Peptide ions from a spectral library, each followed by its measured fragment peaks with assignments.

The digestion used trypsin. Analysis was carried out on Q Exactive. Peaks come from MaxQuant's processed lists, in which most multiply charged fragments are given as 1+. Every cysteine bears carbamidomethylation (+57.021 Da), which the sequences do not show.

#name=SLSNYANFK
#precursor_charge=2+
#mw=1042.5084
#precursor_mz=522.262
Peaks
102.055 : 2%
110.071 : 3%
120.080 : 10% = Imm-F
128.107 : 4%
129.102 : 7% = y1-H2O
130.085 : 3% = y1-NH3
136.075 : 12% = Imm-Y
141.101 : 2%
143.118 : 2%
147.112 : 7% = y1
155.117 : 1%
157.061 : 1%
173.128 : 100% = a2
175.118 : 2%
177.102 : 1%
184.071 : 1% = internal SN-H2O
185.056 : 2%
186.086 : 2% = internal AN
189.086 : 2%
201.122 : 14% = b2
202.081 : 8% = internal SN
207.112 : 2%
217.081 : 1%
218.149 : 1%
233.127 : 1%
234.124 : 3% = internal NF-CO
250.118 : 2% = internal NY-CO
262.119 : 2% = internal NF
270.144 : 1% = b3-H2O
278.113 : 1% = internal NY
294.180 : 7% = y2
320.122 : 2%
333.152 : 1% = internal ANF
349.150 : 3% = internal NYA
365.144 : 6% = internal SNY
391.200 : 4% = y3-NH3
408.223 : 11% = y3
419.155 : 1%
436.181 : 2% = internal SNYA
462.232 : 2% = y4-NH3
479.258 : 9% = y4
488.169 : 1%
609.295 : 2%
642.320 : 7% = y5
697.284 : 1%
739.341 : 2% = y6-NH3
756.355 : 4% = y6
826.368 : 1% = y7-NH3
827.384 : 1%
843.396 : 19% = y7
Posterior probability: 99%

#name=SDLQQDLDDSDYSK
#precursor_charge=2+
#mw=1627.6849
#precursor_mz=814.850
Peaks
101.071 : 60% = Imm-Q
102.075 : 8% = Imm-Q isotope
110.071 : 16%
120.081 : 8%
128.082 : 9%
129.102 : 53% = y1-H2O
130.086 : 27% = y1-NH3
131.117 : 47%
136.075 : 49% = Imm-Y
147.112 : 36% = y1
157.060 : 34%
170.301 : 8%
171.076 : 16%
175.071 : 38% = a2
179.755 : 14%
187.106 : 11%
201.122 : 35% = internal DL-CO
203.066 : 77% = b2
203.587 : 10%
213.294 : 8%
216.098 : 11% = internal QD-CO
216.133 : 19% = y2-H2O
222.087 : 11%
225.121 : 19%
226.080 : 9%
228.133 : 19%
229.117 : 15% = internal DL
234.144 : 74% = y2
239.114 : 24%
240.096 : 36%
240.444 : 9%
242.149 : 100% = internal LQ
244.092 : 10% = internal QD
257.124 : 25% = internal QQ
270.144 : 36%
288.152 : 16% = a3
298.139 : 22% = b3-H2O
299.059 : 12%
315.165 : 23%
316.149 : 83% = b3
318.093 : 12% = internal DDS
333.174 : 14%
354.138 : 12%
355.068 : 20%
355.123 : 28%
397.207 : 65% = y3
444.202 : 18% = b4
468.199 : 10%
512.238 : 10% = y4
599.263 : 78% = y5
714.286 : 36% = y6
748.829 : 10%
829.324 : 66% = y7
831.320 : 12%
887.384 : 10%
942.400 : 34% = y8
1040.416 : 12% = y9-NH3
1057.425 : 24% = y9
1058.411 : 32%
1167.451 : 34%
1169.444 : 25%
1185.488 : 19% = y10
1186.510 : 12%
1295.533 : 56% = y11-H2O
Posterior probability: 99%

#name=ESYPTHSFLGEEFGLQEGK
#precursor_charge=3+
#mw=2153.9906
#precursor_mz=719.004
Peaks
101.071 : 13% = Imm-Q
102.055 : 34% = a1
110.071 : 30% = Imm-H
120.081 : 87% = Imm-F
126.055 : 7%
129.102 : 23% = y1-H2O
130.086 : 9% = y1-NH3
136.075 : 100% = Imm-Y
141.102 : 5%
143.117 : 7% = internal LG-CO
147.112 : 11% = y1
159.076 : 10% = internal GE-CO
169.097 : 5%
170.044 : 5%
171.076 : 10%
171.112 : 9% = internal LG
173.128 : 5%
181.060 : 4%
186.122 : 6% = y2-H2O
187.071 : 24% = internal GE
189.086 : 10% = a2
199.070 : 13% = b2-H2O
201.123 : 5%
204.133 : 24% = y2
205.097 : 5% = internal FG
217.081 : 6% = b2
225.097 : 5% = internal HS
228.133 : 7%
230.112 : 5% = internal QE-CO
231.113 : 7%
240.097 : 5% = internal QE-H2O
241.081 : 6%
242.149 : 5% = internal LQ
249.123 : 7%
250.119 : 5%
258.108 : 10% = internal QE
297.154 : 6%
315.165 : 26% = y3-H2O
333.175 : 18% = y3
362.133 : 5% = b3-H2O
443.225 : 10% = y4-H2O
444.207 : 19% = y4-NH3
461.234 : 18% = y4
502.229 : 4%
542.271 : 13%
574.322 : 7% = y5
631.338 : 64% = y6
683.345 : 7% = internal PTHSFL
751.363 : 5%
766.310 : 7%
778.406 : 51% = y7
784.321 : 11% = b7-H2O
829.421 : 7%
869.407 : 5%
889.433 : 6% = y8-H2O
907.439 : 12%
913.373 : 13%
931.379 : 17%
989.536 : 5%
1044.471 : 11% = b9-H2O
1059.569 : 6%
1093.513 : 9% = y10
1094.500 : 4%
1100.503 : 23%
Posterior probability: 99%